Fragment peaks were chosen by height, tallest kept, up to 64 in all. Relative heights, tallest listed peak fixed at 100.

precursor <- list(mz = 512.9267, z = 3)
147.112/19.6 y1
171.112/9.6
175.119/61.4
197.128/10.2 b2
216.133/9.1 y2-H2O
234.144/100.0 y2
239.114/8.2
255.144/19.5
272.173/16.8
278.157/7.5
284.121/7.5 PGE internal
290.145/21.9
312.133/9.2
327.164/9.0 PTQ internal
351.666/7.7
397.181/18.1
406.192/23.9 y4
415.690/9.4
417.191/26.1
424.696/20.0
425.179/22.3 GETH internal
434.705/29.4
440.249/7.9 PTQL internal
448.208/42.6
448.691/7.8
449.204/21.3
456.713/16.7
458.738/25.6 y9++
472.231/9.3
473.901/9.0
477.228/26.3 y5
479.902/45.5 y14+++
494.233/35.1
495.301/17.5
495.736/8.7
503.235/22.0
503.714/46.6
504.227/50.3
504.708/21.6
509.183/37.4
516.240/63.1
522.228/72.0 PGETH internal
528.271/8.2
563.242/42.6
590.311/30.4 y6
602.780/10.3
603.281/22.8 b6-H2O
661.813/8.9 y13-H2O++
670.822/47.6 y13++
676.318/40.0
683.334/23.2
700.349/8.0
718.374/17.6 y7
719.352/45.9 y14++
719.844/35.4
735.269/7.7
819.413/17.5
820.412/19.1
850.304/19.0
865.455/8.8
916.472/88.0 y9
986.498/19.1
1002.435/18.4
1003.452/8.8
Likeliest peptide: VPGETHPTQLAGDSK, probability 0.99
Mods: none
Formula: C65H105N19O24
Calculated mass: 1535.7580 Da
Precursor error: +0.2 ppm
Measured neutral mass: 1535.758 Da
Residues whose order the peaks leave open: G3-H6, P7-T8, G12-D13

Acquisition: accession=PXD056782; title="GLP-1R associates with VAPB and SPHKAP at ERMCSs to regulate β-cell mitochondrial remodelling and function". Source species: Rattus norvegicus. Recorded for this sample: material: beta cell line (insulinoma cells); extract: anti-FLAG co-immunoprecipitate, on-bead tryptic digest. For digestion, trypsin was used. How were the spectra acquired? On Q Exactive, using HCD.